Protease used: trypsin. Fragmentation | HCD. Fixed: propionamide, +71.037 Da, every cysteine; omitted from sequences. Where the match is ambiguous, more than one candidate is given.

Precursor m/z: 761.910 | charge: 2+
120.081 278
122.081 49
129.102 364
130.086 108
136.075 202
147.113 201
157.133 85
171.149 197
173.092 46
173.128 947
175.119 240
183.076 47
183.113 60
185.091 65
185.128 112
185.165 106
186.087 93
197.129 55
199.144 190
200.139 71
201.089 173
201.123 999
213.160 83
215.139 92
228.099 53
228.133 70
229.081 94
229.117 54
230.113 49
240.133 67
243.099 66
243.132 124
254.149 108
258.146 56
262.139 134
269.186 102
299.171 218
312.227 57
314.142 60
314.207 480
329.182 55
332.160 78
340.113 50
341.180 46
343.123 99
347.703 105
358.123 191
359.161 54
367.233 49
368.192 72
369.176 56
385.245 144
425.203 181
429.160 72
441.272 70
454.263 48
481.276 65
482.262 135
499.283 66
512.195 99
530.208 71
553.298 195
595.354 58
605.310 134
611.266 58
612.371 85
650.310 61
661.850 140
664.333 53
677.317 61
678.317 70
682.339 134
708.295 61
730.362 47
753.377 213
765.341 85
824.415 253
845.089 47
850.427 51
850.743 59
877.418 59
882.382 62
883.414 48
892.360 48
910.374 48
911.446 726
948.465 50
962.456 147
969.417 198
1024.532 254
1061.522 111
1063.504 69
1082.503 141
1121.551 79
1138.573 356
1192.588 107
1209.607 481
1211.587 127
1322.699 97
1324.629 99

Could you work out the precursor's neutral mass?
1521.805 Da, the result of (m/z minus 1.00728) times 2.

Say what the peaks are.
129.102	y1-H2O
130.086	y1-NH3
136.075	immonium Y
147.113	y1
157.133	int(IA-CO)
173.128	a2
183.113	b2-H2O
185.128	int(IA)
186.087	int(AN)
200.139	int(NL-CO)
201.123	b2
228.133	int(NL)
230.113	int(SAA)
240.133	int(EK-H2O)
258.146	int(EK)
262.139	y2
299.171	int(IAN)
314.207	b3
329.182	int(AEK)
367.233	b4-H2O
385.245	b4
425.203	y3
481.276	b5-H2O
482.262	b5-NH3
499.283	b5
553.298	y4
605.310	y11++
612.371	b6
661.850	y12++
664.333	y5-H2O
682.339	y5
753.377	y6
824.415	y7
911.446	y8
1024.532	y9
1121.551	y10-NH3
1138.573	y10
1192.588	y11-NH3
1209.607	y11
1322.699	y12

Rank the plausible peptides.
SLIANLSAAEKYDK - 99%

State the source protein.
Adenosine kinase (PANT1444_LOCUS18056, A0A7S0HYE6, Phaeocystis antarctica), residues 109 to 122.

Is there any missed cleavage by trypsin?
Missed sites: 1, after K11.